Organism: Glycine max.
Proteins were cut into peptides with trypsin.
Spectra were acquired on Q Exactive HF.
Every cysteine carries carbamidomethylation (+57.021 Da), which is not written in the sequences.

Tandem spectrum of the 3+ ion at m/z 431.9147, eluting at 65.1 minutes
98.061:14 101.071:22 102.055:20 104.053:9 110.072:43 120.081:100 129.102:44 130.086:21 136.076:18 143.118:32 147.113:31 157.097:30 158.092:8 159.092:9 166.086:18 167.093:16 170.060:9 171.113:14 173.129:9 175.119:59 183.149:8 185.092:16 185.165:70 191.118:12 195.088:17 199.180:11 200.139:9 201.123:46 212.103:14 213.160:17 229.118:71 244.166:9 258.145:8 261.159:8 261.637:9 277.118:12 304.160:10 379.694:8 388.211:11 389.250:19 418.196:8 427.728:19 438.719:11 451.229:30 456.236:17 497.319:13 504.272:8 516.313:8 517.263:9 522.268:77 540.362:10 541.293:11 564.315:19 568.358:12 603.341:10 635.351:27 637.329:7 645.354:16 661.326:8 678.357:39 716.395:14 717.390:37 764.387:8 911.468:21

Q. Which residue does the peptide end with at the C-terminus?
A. The residue is arginine (R).

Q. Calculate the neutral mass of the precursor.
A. Neutral mass: 1292.722 Da; formula: (m/z − 1.00728) × 3.

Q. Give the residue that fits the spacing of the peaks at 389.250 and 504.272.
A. The spacing of 115.022 matches aspartate (D), whose residue mass is 115.027.

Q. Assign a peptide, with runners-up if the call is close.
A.
#1 LVAVGHNVDTLR (99%)

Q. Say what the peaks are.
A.
mz,ion
185.165,a2
175.119,y1
110.072,Imm-H
717.390,y6
911.468,y8
427.728,y7^2
389.250,y3
456.236,y8^2
213.160,b2
541.293,y10^2
603.341,y5
504.272,y4
158.092,y1-NH3

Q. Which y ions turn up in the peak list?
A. y1, y3, y4, y5, y6, y7, y8 and y10.